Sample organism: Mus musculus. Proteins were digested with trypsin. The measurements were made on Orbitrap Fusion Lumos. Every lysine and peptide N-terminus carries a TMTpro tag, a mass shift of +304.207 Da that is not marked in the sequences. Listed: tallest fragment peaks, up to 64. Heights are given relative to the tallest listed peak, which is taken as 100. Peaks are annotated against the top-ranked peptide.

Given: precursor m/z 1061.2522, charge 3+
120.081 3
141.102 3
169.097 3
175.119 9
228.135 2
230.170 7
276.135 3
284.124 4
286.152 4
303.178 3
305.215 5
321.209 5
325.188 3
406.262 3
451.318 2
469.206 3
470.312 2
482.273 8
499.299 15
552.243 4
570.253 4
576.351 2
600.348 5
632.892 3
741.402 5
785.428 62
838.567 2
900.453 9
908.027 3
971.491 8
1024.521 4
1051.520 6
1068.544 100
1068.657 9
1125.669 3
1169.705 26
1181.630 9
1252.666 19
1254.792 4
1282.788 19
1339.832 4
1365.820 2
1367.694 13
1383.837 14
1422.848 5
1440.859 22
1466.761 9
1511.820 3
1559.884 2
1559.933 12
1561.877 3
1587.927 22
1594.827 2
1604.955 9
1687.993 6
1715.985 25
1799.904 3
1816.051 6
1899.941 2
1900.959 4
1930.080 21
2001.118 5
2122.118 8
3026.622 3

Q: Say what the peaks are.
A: 175.119 = y1; 303.178 = y2; 499.299 = y4; 600.348 = y5; 785.428 = y7; 900.453 = y8; 971.491 = y9; 1068.544 = y10; 1181.630 = y11; 1252.666 = y12; 1367.694 = y13; 1466.761 = y14; 1594.827 = y15; 406.262 = b1; 838.567 = b2; 470.312 = b3++; 1068.657 = b4; 1169.705 = b5; 1282.788 = b6; 1383.837 = b7; 1440.859 = b8; 1587.927 = b9; 1715.985 = b10; 908.027 = b11++; 1930.080 = b12; 2001.118 = b13; 286.152 = y2-NH3; 482.273 = y4-NH3; 1051.520 = y10-NH3; 576.351 = b5-H2O++; 632.892 = b6-H2O++; 1365.820 = b7-H2O; 1422.848 = b8-H2O; 1254.792 = a6; 1559.933 = a9; 1687.993 = a10; 141.102 = internal PA-CO; 169.097 = internal PA; 228.135 = internal QV; 276.135 = internal FQ; 284.124 = internal PAN[Deamidated]; 325.188 = internal PVQ; 469.206 = internal PAN[Deamidated]GQ; 570.253 = internal PAN[Deamidated]GQT; 120.081 = immonium F; 305.215 = tag ion

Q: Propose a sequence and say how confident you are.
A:
1) TKTETITGFQVDAIPAN[Deamidated]GQTPVQR | 0.99

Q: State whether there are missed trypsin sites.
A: Missed cleavage count: 1; located after K2.

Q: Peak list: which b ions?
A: b1, b2, b3, b4, b5, b6, b7, b8, b9, b10, b11, b12 and b13.

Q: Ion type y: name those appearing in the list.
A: y1, y2, y4, y5, y7, y8, y9, y10, y11, y12, y13, y14 and y15.